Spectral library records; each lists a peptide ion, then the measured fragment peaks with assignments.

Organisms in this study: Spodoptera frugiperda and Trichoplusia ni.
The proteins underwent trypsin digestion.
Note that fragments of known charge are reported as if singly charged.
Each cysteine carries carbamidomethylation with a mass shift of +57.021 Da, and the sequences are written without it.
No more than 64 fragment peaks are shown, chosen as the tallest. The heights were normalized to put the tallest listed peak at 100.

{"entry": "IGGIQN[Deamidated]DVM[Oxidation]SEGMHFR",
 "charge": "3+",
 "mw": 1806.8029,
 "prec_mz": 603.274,
 "Mz": [136.076, 143.118, 147.113, 171.113, 173.129, 175.119, 200.139, 228.135, 231.060, 242.151, 244.094, 274.186, 313.225, 322.187, 324.160, 341.220, 342.093, 356.192, 413.168, 432.199, 459.247, 483.867, 505.717, 581.262, 612.756, 638.277, 647.310, 670.272, 702.301, 725.300, 776.353, 793.356, 798.390, 815.869, 845.361, 847.421, 847.861, 848.402, 863.384, 946.423, 947.414, 977.489, 1010.418, 1045.489, 1109.489, 1275.542, 1339.550, 1340.541, 1385.589, 1450.579, 1467.603],
 "intensity": [5, 26, 3, 22, 4, 13, 22, 45, 5, 6, 4, 5, 43, 18, 4, 4, 6, 5, 8, 5, 21, 5, 12, 5, 4, 7, 57, 13, 5, 25, 25, 6, 4, 6, 4, 4, 17, 8, 100, 25, 7, 22, 28, 8, 25, 20, 15, 17, 35, 65, 20],
 "assignment": ["", "a2", "", "b2", "", "y1", "a3", "b3", "int. N[Deamidated]D", "int. IQ", "int. QN[Deamidated]", "", "a4", "y2", "y5^2", "b4", "", "int. GGIQ", "", "y7^2", "y3", "", "y8^2", "", "y10^2", "y11-64^2", "y5", "y11^2", "", "y12-18^2", "y6", "", "b8", "y15-64^2", "y7-18", "", "y15^2", "", "y7", "y8-64", "", "", "y8", "y9-64", "y9", "y11-64", "y11", "", "", "y12-17", "y12"]}
Assignment confidence: 0.98

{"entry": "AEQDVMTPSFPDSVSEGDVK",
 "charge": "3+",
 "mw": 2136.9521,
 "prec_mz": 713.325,
 "Mz": [120.081, 129.102, 147.113, 157.097, 167.082, 173.092, 178.237, 185.092, 199.108, 201.087, 213.087, 244.093, 246.181, 268.129, 282.108, 286.141, 300.120, 314.153, 326.137, 329.146, 332.163, 343.161, 353.184, 355.126, 381.178, 389.128, 399.189, 415.195, 418.231, 444.173, 454.196, 458.297, 507.744, 515.249, 525.235, 543.241, 546.230, 547.272, 575.240, 581.263, 615.265, 629.259, 634.306, 674.279, 676.271, 733.370, 757.328, 758.319, 769.303, 775.338, 776.326, 777.345, 787.308, 820.406, 886.383, 917.418, 935.437, 937.425, 941.407, 1014.470, 1032.486, 1179.557, 1266.592, 1363.643],
 "intensity": [24, 3, 4, 1, 5, 5, 3, 6, 1, 5, 7, 5, 11, 1, 3, 1, 5, 5, 1, 2, 1, 3, 2, 3, 4, 1, 1, 1, 5, 7, 1, 5, 1, 4, 1, 13, 1, 5, 1, 1, 1, 1, 21, 6, 1, 7, 1, 1, 2, 6, 4, 1, 12, 20, 1, 2, 20, 3, 1, 6, 100, 10, 8, 12],
 "assignment": ["Imm-F", "y1-18", "y1", "int. PS-28", "int. PS-18", "a2", "", "int. PS", "int. TP", "b2", "int. PD", "int. QD", "y2", "int. TPS-18", "int. PDS-18", "int. TPS", "int. PDS", "int. VMT-18", "", "b3", "int. VMT", "int. QDV", "", "", "", "", "int. PDSV", "", "y4", "b4", "", "", "y10-18^2", "a5", "b5-18", "b5", "", "y5", "", "", "int. PDSVSE", "", "y6", "b6", "", "y7", "b7-18", "", "", "b7", "", "", "", "y8", "", "y9-18", "y9", "", "b9-18", "y10-18", "y10", "y11", "y12", "y13"]}
Assignment confidence: 0.99